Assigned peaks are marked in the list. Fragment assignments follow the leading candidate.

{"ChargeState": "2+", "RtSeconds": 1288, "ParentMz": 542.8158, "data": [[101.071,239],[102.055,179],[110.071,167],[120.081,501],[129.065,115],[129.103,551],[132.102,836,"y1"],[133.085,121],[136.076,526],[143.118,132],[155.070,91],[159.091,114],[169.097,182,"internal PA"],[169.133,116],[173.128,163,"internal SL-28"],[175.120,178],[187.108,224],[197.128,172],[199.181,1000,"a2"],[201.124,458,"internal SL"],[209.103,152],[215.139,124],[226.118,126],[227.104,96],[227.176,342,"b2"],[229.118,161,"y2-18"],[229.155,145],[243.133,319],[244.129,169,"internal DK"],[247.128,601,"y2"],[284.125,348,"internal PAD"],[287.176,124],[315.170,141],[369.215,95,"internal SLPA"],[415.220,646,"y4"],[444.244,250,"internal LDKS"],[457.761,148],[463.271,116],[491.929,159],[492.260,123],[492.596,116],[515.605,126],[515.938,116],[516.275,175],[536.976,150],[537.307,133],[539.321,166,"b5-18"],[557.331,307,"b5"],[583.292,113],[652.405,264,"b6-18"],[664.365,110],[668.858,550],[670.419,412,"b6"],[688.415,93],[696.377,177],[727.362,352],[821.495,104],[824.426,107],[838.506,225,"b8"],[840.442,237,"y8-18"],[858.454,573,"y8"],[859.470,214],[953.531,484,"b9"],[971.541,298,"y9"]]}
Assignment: ILDKSLPADI, secure, 99%
Modified residues: none | Bonds covered: 6 of 9 | Taxon: Homo sapiens | Termini: one end was not made by the enzyme | Residues whose order the peaks leave open: D3-S5, P7-A8

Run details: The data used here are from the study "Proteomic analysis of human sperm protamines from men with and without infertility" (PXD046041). The sample comes from Homo sapiens. Conditions of this sample: material: sperm; extract: acid-extracted protamines, gel bands of protamine 1 and 2. Enzymatic digestion was performed using trypsin. Mass spectrometer used: Orbitrap Fusion Lumos.